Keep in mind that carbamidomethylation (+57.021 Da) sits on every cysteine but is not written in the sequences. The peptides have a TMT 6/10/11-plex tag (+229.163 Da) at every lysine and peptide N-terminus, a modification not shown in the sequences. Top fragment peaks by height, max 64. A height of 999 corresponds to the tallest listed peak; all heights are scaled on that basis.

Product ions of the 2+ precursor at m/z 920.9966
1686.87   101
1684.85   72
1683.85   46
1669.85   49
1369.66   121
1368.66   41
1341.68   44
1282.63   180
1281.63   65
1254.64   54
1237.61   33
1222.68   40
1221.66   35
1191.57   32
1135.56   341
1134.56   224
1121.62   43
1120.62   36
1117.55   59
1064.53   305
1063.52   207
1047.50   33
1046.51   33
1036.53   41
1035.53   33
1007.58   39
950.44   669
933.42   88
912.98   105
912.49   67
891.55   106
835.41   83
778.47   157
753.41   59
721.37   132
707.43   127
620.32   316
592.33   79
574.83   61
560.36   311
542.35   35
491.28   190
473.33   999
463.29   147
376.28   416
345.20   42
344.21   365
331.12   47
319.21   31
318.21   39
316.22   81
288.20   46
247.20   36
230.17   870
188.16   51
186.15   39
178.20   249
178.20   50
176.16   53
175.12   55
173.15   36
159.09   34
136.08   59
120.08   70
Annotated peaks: y1 +K (376.28); y2 +P (473.33); y3 +S (560.36); y4 +F (707.43); y5 +A (778.47); y6 +L (891.55); y8 +ND (1120.62); y9 +T (1221.66); b1 +N (344.21); b2 +F (491.28); b3 +E (620.32); b4 +T (721.37); b5 +N (835.41); b6 +D (950.44); b7 +L (1063.52); b8 +A (1134.56); b9 +F (1281.63); b10 +S (1368.66); y3-H2O (542.35); b6-NH3 (933.42); a1 (316.22); a2 (463.29); a3 (592.33); a7 (1035.53); prec-NH3^2 (912.49); internal-TND (331.12); immonium F (120.08); whole tag (230.17); prec-NH3^2 iso1 (912.98); a7 iso1 (1036.53); y8 iso1 (1121.62)
Proposed peptides:
* NFETNDLAFSPK (very strong)
Modifications: only the fixed ones; Chemical formula: C78[13C]8H131N17[15N]2O25; Matched intensity: 71%; Bonds covered: 11 of 11; Protein: 2-Hydroxyacid oxidase 1 (Hao1, Q9WU19); Position in protein: 185-196; Organism: Mus musculus; Observed mass: 1839.979 Da

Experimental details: Sampled organism(s): Mus musculus. The proteins were cleaved with trypsin. For these measurements the instrument was Orbitrap Fusion Lumos and fragmentation was done by HCD.